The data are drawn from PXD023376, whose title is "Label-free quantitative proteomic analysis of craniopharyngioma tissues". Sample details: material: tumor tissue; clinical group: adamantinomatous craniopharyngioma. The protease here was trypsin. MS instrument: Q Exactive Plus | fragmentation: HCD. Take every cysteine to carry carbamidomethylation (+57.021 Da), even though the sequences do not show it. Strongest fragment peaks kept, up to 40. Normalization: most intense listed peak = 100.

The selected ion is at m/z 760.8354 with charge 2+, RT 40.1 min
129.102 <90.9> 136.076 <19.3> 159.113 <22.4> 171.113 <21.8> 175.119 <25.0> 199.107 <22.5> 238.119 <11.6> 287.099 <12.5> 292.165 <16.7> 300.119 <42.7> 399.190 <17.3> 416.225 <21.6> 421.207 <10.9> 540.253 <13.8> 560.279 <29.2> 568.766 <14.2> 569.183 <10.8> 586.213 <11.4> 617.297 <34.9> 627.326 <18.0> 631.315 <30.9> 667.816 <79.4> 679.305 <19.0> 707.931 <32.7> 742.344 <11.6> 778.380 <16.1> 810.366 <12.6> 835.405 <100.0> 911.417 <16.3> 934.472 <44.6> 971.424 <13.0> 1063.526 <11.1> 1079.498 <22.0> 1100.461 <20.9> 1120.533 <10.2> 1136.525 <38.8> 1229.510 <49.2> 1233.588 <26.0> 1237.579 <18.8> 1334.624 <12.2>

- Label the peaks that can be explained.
  136.076 (imm Y); 175.119 (y1); 292.165 (b2); 421.207 (b3); 627.326 (y5); 679.305 (y11^2+); 742.344 (y6); 971.424 (y8); 1100.461 (y9); 1229.510 (y10)

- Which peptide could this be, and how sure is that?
  YKEENDDFASFR [99%]